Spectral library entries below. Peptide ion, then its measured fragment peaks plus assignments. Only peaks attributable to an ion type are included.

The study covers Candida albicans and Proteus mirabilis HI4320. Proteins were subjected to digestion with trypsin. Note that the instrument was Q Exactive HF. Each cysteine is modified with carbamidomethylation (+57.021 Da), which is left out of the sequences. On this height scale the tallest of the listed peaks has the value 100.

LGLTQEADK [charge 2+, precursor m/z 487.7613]
129.103 100 y1-18
130.087 43 y1-17
143.118 41 a2
147.113 63 y1
171.113 37 b2
230.114 50 TQ internal
262.139 34 y2
333.176 51 y3
359.157 32 TQE internal
462.220 43 y4
572.264 15 y5-18
573.250 29 y5-17
590.276 37 y5
691.324 73 y6
804.412 16 y7
861.430 58 y8
Confidence: 99%

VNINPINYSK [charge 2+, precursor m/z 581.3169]
129.102 8 y1-18
130.086 6 y1-17
136.076 5 imm Y
147.113 9 y1
183.149 18 PI-28 internal
186.124 12 a2
197.092 27 b2-17
200.140 22 NI-28 internal
211.143 11 PI internal
214.119 100 b2
216.134 5 y2-18
228.134 22 NI internal
234.145 19 y2
250.118 7 NY-28 internal
278.114 8 NY internal
325.187 54 INP internal
327.201 5 b3
342.177 5 NIN internal
379.197 9 y3-18
397.208 16 y3
439.230 8 NINP internal
488.251 7 PINY internal
494.224 8 y4-17
511.251 34 y4
624.332 7 y5
703.379 5 y6-18
704.356 7 y6-17
721.389 51 y6
818.409 5 y7-17
835.428 12 y7
948.506 5 y8
Confidence: 99%

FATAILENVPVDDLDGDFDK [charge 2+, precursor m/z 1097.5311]
120.081 100 imm F
129.102 26 y1-18
147.112 24 y1
157.133 20 AI-28 internal
169.133 23 VP-28 internal
173.092 22 AT internal
185.128 18 AI internal
191.117 22 a2
197.129 23 VP internal
219.113 32 b2
243.134 21 LE internal
268.165 19 TAI-18 internal
286.176 22 TAI internal
302.148 70 b3-18
312.155 28 PVD internal
320.159 41 b3
373.186 77 b4-18
391.196 42 b4
409.209 33 y3
427.183 55 PVDD internal
476.285 36 a5
504.281 33 b5
581.253 65 y5
655.290 33 PVDDLD internal
696.284 29 y6
809.361 36 y7
924.388 34 y8
1235.543 89 y11
Confidence: 99%

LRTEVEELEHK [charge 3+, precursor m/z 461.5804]
127.086 19 b2-17^2
129.102 92 y1-18
130.086 61 y1-17
147.113 50 y1
253.165 27 b2-17
266.161 23 y2-18
270.192 14 b2
284.171 32 y2
395.204 12 y3-18
472.289 36 a4
500.283 100 b4
571.353 15 a5
599.350 25 b5
Confidence: 99%

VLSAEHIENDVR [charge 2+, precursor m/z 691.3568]
158.092 6 y1-17
175.119 34 y1
185.165 29 a2
201.123 6 LS internal
213.160 12 b2
215.103 5 DV internal
257.159 7 y2-17
274.187 100 y2
282.180 8 b3-18
503.258 6 y4
632.295 16 y5
637.333 9 b6
745.385 19 y6
882.436 18 y7
1011.482 8 y8
1169.550 16 y10
Confidence: 99%